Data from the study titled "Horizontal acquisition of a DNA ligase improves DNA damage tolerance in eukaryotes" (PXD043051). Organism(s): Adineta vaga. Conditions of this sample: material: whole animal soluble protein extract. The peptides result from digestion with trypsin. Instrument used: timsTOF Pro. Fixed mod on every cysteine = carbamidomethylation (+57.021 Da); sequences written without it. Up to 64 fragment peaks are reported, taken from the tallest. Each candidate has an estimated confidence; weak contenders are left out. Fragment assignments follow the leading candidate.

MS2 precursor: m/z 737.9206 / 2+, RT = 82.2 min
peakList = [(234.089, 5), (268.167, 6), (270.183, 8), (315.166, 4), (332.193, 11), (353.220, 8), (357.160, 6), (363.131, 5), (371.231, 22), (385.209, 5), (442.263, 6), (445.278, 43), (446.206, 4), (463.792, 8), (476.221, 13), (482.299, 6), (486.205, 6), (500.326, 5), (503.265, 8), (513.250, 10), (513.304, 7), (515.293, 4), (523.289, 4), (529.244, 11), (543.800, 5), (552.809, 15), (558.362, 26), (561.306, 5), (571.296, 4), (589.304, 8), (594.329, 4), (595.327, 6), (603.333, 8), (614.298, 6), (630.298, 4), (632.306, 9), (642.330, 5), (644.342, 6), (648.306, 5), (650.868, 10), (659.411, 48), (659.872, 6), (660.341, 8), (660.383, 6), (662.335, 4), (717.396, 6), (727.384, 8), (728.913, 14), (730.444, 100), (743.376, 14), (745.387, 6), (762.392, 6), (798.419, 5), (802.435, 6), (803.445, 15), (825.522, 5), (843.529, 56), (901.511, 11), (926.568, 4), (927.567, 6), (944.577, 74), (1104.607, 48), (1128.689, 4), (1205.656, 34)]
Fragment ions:
  332.193 y3
  445.278 y4
  558.362 y5
  659.411 y6
  730.444 y7
  843.529 y8
  944.577 y9
  1104.607 y10
  552.809 y10++
  1205.656 y11
  603.333 y11++
  659.872 y12++
  270.183 b3
  371.231 b4
  632.306 b6
  745.387 b7
  315.166 y3-NH3
  825.522 y8-H2O
  926.568 y9-H2O
  463.792 y9-H2O++
  543.800 y10-H2O++
  594.329 y11-H2O++
  650.868 y12-H2O++
  353.220 b4-H2O
  513.250 b5-H2O
  614.298 b6-H2O
  727.384 b7-H2O
  798.419 b8-H2O
  717.396 a7
  728.913 p-H2O++
  363.131 int TCT
  442.263 int TILN
  446.206 int CTLA
Candidate sequences:
  GVLTCTLATILNAK - 95%
Mods: only the fixed ones; Calculated monoisotopic mass: 1473.8225 Da; Precursor error: +2.8 ppm; Observed mass: 1473.827 Da; Residues whose order the peaks leave open: G1-V2, N12-K14